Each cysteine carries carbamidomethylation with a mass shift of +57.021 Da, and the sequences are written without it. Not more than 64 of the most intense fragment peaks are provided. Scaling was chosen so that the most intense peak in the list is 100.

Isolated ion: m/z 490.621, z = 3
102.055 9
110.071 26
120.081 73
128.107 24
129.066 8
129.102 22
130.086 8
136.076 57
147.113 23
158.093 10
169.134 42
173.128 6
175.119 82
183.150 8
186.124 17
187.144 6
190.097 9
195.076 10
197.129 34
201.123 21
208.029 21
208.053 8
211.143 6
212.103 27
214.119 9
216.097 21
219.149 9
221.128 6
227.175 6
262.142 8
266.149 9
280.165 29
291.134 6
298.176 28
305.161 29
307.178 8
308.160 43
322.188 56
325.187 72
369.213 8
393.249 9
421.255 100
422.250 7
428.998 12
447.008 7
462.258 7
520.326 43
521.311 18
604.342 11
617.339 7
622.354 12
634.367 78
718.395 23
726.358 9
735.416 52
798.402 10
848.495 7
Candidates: {"NPLPVTLTNVVFR": "99%"}
Molecular formula: C68H112N18O18 | Explained intensity: 75% | Bonds covered: 10 of 12 | Protein: Protein-glutamine gamma-glutamyltransferase K (TGM1, P22735) | Species: Homo sapiens | Precursor neutral mass: 1468.841 Da
Fragment assignments:
120.081,immonium F
158.093,y1-NH3
169.134,int. PV-CO
173.128,int. VT-CO
175.119,y1
183.150,int. PL-CO
186.124,int. NV-CO
195.076,b2-NH3
197.129,int. PV
201.123,int. VT
211.143,int. PL
212.103,b2
214.119,int. NV
216.097,int. TN
280.165,int. PVT-H2O
298.176,int. PVT
305.161,y2-NH3
307.178,b3-H2O
308.160,b3-NH3
322.188,y2
325.187,b3
421.255,y3
520.326,y4
521.311,b5
604.342,b6-H2O
617.339,y5-NH3
622.354,b6
634.367,y5
718.395,y6-NH3
735.416,y6
848.495,y7

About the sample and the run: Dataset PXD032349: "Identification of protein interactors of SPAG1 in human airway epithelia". The biological material was derived from Homo sapiens. Peptides were generated by digestion with trypsin. The instrument was Q Exactive HF, and the fragmentation method was HCD.